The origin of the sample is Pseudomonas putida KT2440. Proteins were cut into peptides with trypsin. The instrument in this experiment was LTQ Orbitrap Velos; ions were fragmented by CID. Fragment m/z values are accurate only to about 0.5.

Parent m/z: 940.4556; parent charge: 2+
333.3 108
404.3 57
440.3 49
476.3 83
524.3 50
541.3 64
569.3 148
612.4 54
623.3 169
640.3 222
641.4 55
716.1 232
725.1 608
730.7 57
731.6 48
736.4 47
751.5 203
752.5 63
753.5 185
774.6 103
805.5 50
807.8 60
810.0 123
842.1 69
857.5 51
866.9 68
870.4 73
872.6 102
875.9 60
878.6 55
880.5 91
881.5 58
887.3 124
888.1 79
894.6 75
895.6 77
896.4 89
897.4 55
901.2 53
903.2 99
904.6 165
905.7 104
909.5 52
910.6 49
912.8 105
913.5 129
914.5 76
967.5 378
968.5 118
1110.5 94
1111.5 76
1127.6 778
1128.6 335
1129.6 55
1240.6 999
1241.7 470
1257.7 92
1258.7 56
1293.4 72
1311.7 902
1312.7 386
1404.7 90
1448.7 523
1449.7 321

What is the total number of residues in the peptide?
Its length is 16 residues.

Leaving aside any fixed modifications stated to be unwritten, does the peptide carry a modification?
Yes. What should be reported: carbamidomethylation on C8.

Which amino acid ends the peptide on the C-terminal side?
R, arginine.

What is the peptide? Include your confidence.
FNAVHALC[+57.0215]SEQFTTVR, probability 0.99

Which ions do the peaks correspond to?
mz,ion
333.3,b3
404.3,a4
476.3,y4
541.3,a5
569.3,b5
612.4,a6
623.3,b6-NH3 or y5
640.3,b6
641.4,b6 isotope
716.1,y12-H2O²⁺
725.1,y12²⁺
736.4,b7-NH3
751.5,y6
752.5,y6 isotope
753.5,b7
774.6,y13²⁺
810.0,y14²⁺
880.5,y7
881.5,y7 isotope
896.4,b8-NH3
897.4,b8-NH3 isotope
913.5,b8
914.5,b8 isotope
967.5,y8
968.5,y8 isotope
1110.5,y9-NH3
1127.6,y9
1128.6,y9 isotope
1129.6,b10
1240.6,y10
1241.7,y10 isotope
1257.7,b11
1258.7,b11 isotope
1311.7,y11
1312.7,y11 isotope
1404.7,b12
1448.7,y12
1449.7,y12 isotope

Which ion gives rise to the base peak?
Ion: y10. m/z: 1240.6. Corresponds to the last 10 residues (LCSEQFTTVR), charge 1+.

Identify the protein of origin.
3-deoxy-D-manno-octulosonic acid transferase (waaA, Q88D99), residues 277 to 292.

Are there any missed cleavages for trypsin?
Missed cleavages: none.

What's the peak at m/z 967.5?
At m/z 967.5 the ion is y8, which denotes the last 8 residues (SEQFTTVR), charge 1+.